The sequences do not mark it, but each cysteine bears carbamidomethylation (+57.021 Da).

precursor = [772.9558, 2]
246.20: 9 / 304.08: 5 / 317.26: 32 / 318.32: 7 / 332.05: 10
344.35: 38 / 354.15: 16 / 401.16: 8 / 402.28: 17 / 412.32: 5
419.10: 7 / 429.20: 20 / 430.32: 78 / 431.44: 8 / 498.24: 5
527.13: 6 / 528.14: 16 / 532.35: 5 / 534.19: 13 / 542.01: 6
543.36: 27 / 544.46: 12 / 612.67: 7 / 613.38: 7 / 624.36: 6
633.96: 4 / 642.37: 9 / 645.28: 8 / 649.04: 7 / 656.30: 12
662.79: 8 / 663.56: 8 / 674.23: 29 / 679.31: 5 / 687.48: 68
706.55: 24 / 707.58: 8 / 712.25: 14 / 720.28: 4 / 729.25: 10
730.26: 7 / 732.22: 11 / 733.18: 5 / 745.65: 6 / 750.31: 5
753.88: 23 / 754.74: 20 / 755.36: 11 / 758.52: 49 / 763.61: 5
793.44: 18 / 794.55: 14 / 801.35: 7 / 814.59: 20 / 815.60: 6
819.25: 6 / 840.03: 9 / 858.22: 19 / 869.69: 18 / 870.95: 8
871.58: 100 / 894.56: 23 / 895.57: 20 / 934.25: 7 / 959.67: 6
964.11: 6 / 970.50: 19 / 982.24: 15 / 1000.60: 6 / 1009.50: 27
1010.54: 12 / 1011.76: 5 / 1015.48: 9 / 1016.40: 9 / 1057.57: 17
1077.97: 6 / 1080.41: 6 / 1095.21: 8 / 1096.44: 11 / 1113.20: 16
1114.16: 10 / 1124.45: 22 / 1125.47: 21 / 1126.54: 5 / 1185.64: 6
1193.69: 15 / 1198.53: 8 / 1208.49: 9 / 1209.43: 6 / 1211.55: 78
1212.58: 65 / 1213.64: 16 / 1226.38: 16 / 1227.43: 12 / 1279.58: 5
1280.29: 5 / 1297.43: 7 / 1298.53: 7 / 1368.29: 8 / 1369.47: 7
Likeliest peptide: FLVQSVIAPSGVTVK
Match confidence: 0.99
Next best: none found
PTMs: none; Theoretical neutral mass: 1543.8974 Da; Precursor mass error: -0.2 ppm; Protein: Os08g0156700 protein (Os08g0156700, Q6ZD98); Order not shown by the fragments: F1-V3, P9-V12, V14-K15
Peaks accounted for: 246.20 -> y2 +VK; 687.48 -> y7; 344.35 -> y7++; 758.52 -> y8 +A; 871.58 -> y9 +I; 970.50 -> y10 +V; 1057.57 -> y11 +S; 1185.64 -> y12 +Q; 674.23 -> b6; 1198.53 -> b12; 429.20 -> y4-NH3; 656.30 -> b6-H2O; 332.05 -> a3

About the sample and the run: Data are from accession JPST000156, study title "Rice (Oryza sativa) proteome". The biological source of the sample is Oryza sativa. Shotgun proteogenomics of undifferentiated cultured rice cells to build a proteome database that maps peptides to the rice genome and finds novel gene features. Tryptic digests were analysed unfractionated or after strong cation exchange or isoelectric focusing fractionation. Experimental condition: material: undifferentiated cultured cells; extract: tryptic digest. Proteins were cut into peptides with trypsin. Instrument of acquisition: LTQ Orbitrap. Fragments were measured at unit resolution, so match them within 0.5 m/z.